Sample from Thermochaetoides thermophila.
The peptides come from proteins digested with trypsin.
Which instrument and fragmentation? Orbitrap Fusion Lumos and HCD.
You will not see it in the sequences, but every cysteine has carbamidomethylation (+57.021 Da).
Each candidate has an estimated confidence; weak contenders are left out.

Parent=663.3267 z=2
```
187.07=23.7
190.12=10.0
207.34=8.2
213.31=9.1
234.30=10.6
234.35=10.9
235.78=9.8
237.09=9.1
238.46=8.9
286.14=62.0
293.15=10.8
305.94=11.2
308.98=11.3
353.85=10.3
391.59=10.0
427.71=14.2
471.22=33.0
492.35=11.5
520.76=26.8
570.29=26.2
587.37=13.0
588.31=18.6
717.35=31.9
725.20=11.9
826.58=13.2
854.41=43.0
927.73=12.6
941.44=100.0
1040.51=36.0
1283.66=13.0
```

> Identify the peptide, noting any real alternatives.
1. GEVVSHEELGGGR (prob. 99%)

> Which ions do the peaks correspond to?
b2 187.07, b3 286.14, y8(2+) 427.71, y9(2+) 471.22, y10(2+) 520.76, y11(2+) 570.29, y6 588.31, y7 717.35, y8 854.41, y9 941.44, y10 1040.51